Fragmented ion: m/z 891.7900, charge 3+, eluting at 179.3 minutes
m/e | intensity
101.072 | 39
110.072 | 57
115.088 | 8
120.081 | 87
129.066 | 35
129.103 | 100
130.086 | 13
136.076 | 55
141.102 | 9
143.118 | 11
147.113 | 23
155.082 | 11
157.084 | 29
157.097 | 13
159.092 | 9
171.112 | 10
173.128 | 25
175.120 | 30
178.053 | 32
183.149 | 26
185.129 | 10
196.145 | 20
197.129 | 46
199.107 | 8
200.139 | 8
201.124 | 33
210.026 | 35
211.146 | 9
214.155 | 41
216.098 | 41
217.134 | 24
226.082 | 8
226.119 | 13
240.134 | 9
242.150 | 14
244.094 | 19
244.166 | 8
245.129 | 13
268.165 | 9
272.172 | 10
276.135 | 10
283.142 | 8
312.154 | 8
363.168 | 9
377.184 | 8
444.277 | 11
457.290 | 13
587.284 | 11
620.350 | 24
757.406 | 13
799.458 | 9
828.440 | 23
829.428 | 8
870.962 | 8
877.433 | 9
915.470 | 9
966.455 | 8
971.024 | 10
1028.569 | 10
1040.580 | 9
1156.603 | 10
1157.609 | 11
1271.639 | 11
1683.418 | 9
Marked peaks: 147.113 is y1 +K, 244.166 is y2 +P, 457.290 is y4 +GR, 620.350 is y5 +Y, 757.406 is y6 +H, 828.440 is y7 +A, 1028.569 is y9 +SL, 1156.603 is y10 +Q, 1271.639 is y11 +D, 870.962 is y15^2, 971.024 is y17^2 +LS, 242.150 is b2 +QI, 129.103 is y1-H2O, 130.086 is y1-NH3, 587.284 is b5-H2O, 915.470 is b8-H2O, 101.072 is a1, 214.155 is a2, 110.072 is immonium H, 120.081 is immonium F, 136.076 is immonium Y, 1157.609 is y10 M+1
Likeliest peptide: QITN(+0.98)FQLSIENLDQSLAHYGRPK (confidence 0.30) or QITNFQLSIENLDQSLAHYGRPK isolated at M+1 (confidence 0.25) or QITNFQ(+0.98)LSIENLDQSLAHYGRPK (confidence 0.20) or QITNFQLSIENLDQ(+0.98)SLAHYGRPK (confidence 0.20)
Protein match: Proto-oncogene vav (VAV1, P15498); Taxon: Homo sapiens

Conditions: Source organism: Homo sapiens. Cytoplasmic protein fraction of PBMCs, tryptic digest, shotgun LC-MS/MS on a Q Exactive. Conditions of this sample: material: peripheral blood mononuclear cells; treatment: inflammatory stimulation plus dexamethasone; extract: cytoplasmic proteins. enzyme=trypsin. Fragmentation method: HCD.